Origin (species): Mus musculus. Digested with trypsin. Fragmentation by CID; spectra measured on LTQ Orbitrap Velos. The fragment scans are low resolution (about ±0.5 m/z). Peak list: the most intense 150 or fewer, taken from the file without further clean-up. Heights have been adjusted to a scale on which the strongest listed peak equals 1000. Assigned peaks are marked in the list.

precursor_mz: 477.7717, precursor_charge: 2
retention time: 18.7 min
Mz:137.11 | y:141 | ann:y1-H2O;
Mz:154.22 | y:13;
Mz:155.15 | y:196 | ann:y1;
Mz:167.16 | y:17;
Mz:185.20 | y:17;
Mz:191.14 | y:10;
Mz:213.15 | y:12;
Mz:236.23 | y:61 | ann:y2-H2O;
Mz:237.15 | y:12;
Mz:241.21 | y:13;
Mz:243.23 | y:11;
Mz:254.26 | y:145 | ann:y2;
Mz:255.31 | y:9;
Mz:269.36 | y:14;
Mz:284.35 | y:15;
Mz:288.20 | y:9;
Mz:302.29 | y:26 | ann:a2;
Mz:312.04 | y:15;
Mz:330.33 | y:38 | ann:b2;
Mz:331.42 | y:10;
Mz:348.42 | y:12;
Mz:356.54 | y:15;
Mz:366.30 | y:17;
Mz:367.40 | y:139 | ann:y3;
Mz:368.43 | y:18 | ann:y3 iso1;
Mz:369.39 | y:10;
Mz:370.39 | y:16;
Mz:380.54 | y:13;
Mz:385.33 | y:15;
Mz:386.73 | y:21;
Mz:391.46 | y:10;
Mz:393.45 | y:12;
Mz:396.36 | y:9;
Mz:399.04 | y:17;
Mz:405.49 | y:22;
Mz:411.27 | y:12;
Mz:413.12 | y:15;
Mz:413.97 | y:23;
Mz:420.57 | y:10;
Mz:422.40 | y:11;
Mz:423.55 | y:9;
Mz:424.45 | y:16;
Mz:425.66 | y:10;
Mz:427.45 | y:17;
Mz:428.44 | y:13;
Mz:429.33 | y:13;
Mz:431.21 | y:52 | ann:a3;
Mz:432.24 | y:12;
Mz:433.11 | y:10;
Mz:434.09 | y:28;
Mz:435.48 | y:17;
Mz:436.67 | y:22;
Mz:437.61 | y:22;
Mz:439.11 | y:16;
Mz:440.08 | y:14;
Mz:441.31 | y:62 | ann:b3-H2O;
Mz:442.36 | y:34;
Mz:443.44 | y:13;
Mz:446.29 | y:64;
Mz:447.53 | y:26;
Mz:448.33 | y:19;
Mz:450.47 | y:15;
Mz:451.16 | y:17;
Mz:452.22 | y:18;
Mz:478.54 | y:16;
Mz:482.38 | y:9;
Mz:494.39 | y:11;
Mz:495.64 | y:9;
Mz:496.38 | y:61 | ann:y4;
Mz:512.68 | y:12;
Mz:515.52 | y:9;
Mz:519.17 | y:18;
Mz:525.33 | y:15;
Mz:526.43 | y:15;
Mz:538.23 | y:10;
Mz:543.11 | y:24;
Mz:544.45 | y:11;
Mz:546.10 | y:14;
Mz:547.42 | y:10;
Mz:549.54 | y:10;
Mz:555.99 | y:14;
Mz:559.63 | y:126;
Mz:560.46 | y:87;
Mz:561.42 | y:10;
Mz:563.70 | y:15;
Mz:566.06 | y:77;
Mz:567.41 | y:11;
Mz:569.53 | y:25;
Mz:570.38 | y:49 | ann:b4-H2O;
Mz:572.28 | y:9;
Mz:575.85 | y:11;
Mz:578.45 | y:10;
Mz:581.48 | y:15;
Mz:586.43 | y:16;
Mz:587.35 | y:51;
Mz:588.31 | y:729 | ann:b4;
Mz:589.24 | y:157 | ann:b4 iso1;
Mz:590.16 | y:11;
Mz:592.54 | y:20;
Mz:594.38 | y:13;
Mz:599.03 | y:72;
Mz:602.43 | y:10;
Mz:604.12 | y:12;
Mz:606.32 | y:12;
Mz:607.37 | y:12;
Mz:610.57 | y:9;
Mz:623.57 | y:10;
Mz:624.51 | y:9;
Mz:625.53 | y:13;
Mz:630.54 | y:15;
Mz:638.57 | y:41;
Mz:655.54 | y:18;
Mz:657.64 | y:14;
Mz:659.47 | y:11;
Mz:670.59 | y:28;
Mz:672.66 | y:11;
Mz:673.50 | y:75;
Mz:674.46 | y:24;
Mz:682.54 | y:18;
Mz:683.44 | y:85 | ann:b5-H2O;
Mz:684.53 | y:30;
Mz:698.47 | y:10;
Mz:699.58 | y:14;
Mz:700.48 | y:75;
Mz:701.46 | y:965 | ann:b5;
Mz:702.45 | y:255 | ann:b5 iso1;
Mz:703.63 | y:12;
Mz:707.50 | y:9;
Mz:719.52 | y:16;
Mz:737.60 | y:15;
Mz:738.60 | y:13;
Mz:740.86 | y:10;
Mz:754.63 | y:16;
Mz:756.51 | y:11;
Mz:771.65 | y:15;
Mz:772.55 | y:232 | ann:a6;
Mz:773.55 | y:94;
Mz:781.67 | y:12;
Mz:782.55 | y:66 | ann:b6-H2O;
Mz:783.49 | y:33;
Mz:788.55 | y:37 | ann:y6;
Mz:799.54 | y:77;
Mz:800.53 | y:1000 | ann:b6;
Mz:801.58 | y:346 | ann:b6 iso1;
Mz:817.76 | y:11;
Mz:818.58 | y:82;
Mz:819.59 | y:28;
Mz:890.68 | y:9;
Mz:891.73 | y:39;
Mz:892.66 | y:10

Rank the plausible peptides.
R(+10.01)YEEIVK(+8.01) 0.99

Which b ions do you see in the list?
b2, b4, b5 and b6.

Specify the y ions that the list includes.
y1, y2, y3, y4 and y6.

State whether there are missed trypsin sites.
No missed cleavages.

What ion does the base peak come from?
The peak at m/z 800.53 is assigned to b6, which represents the first 6 residues (RYEEIV), charge 1+.